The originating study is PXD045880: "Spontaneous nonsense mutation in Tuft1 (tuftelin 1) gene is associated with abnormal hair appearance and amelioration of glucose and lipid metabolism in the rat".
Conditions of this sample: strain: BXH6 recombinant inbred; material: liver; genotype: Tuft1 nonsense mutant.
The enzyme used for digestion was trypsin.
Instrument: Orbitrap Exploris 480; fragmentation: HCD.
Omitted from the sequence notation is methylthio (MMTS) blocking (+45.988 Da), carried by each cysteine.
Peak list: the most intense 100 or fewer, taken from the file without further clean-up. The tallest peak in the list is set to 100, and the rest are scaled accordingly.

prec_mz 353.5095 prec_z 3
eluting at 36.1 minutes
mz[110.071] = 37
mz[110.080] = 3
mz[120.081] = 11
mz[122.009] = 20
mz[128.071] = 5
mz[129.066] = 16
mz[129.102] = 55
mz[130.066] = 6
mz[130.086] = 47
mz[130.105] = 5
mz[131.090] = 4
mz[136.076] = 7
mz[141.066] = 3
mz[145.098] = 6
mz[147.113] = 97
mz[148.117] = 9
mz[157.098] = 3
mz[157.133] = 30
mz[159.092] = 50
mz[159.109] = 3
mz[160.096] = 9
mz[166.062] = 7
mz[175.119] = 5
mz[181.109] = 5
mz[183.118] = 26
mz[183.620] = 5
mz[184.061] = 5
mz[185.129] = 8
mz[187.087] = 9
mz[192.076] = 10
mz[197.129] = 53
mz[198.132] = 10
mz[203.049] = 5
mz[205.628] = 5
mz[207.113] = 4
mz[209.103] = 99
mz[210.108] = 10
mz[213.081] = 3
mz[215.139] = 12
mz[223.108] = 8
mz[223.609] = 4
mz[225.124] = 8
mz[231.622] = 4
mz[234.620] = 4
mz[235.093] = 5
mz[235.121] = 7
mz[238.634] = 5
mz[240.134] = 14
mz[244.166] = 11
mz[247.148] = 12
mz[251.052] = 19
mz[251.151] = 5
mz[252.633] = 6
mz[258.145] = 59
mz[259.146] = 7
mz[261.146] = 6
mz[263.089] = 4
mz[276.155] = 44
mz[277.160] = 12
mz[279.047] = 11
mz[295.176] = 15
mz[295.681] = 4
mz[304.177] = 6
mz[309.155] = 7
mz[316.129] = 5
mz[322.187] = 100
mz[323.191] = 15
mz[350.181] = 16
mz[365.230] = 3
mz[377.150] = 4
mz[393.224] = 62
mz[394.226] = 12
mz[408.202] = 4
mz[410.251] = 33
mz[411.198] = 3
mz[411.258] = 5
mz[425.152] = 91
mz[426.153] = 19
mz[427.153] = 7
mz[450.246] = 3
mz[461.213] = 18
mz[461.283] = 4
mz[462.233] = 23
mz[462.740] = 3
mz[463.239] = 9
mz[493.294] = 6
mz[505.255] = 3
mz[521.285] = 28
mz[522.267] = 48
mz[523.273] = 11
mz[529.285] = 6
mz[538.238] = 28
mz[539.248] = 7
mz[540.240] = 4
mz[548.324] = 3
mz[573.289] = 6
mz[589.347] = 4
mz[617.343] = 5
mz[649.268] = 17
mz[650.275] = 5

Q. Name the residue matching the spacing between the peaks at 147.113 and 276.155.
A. With a residue mass of 129.043, glutamate (E) matches the gap of 129.042.

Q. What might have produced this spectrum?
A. AHIAQLCEK [0.99]

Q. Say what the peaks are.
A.
322.187 b3
209.103 b2
147.113 y1
425.152 y3
393.224 b4
258.145 y2-H2O
129.102 y1-H2O
130.086 y1-NH3
276.155 y2
110.071 imm(H)
157.133 IA-CO internal
521.285 b5
538.238 y4
426.153 y3 iso1
251.052 CE-CO internal
649.268 y5-NH3
323.191 b3 iso1
394.226 b4 iso1
277.160 y2 iso1
279.047 CE internal
210.108 b2 iso1
148.117 y1 iso1
185.129 IA internal
427.153 y3 iso2
259.146 y2-H2O iso1
261.146 b5^2
252.633 b5-NH3^2
130.066 y2-NH3^2
304.177 b3-H2O
181.109 a2
650.275 y5-NH3 iso1
617.343 b6-NH3
235.093 LC-CO internal
130.105 y1-H2O iso1
251.151 HI internal
131.090 y1-NH3 iso1
263.089 LC internal
213.081 y3^2
365.230 a4
450.246 HIAQ internal

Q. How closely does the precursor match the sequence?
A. Theoretical m/z = 353.5089, thus error = +1.7 ppm.

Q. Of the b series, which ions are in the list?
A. b2, b3, b4 and b5.

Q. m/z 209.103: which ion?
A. The peak at m/z 209.103 belongs to b2, i.e. the first 2 residues (AH), charge 1+.